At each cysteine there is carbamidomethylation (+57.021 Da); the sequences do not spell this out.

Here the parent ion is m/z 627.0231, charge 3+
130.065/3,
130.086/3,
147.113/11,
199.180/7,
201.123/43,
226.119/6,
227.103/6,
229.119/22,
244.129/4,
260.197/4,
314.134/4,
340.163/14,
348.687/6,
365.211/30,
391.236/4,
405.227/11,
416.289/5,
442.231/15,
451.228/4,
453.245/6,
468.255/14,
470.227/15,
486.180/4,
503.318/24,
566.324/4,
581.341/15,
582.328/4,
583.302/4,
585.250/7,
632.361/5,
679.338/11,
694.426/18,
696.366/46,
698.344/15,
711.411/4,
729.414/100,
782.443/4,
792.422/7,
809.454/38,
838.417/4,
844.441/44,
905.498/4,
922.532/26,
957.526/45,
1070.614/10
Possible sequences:
- DIKPQNLLIDPESGVLK, confident, 99%
Modified residues: none | Calculated monoisotopic mass: 1878.0462 Da | Precursor error: +0.7 ppm | Share of listed intensity explained: 83% | Backbone bonds with an ion: 12 of 16 | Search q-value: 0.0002
Fragment assignments: 130.086 = y(1)-NH3+; 147.113 = y(1)+; 201.123 = a(2)+; 226.119 = PQ internal; 227.103 = PE internal; 229.119 = b(2)+; 244.129 = SGV internal; 260.197 = y(2)+; 314.134 = PES internal; 340.163 = PQN internal; 348.687 = b(6)++; 365.211 = y(7)++; 405.227 = b(7)++; 416.289 = y(4)+; 453.245 = PQNL internal; 468.255 = KPQN internal; 470.227 = PESGV internal; 503.318 = y(5)+; 582.328 = b(5)+; 632.361 = y(6)+; 679.338 = b(6)-NH3+; 696.366 = b(6)+; 729.414 = y(7)+; 792.422 = b(7)-NH3+; 809.454 = b(7)+; 844.441 = y(8)+; 922.532 = b(8)+; 957.526 = y(9)+; 1070.614 = y(10)+

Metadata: Species of origin: Caenorhabditis elegans. Conditions of this sample: material: whole animals, neuronal proteins labelled by TurboID; genotype: pkc-1(nj3) loss of function; pan-neuronal TurboID; time: young adult; extract: streptavidin-enriched proteins, total peptides. The proteins were cleaved with trypsin. Spectra were recorded on Q Exactive HF using HCD fragmentation.